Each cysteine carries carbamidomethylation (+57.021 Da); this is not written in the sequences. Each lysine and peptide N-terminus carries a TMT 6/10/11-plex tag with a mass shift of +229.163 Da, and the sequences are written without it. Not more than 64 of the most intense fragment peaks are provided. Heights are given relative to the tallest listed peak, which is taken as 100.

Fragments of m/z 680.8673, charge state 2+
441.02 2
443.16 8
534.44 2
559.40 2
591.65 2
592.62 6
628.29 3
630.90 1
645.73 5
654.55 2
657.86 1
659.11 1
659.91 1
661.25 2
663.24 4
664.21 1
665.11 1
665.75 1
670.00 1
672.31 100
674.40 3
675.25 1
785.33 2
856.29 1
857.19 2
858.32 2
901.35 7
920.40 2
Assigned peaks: 559.40 [y5] | 785.33 [b5-NH3] | 661.25 [a4]
Likeliest peptide: EQSDISISPR - 60%
Precursor neutral mass: 1359.720 Da

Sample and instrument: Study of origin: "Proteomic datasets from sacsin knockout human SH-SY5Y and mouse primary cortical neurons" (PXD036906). Origin (species): Mus musculus. Protein digestion was performed with trypsin. Precursor fragmentation: CID. Expect fragment mass errors of up to 0.5 m/z.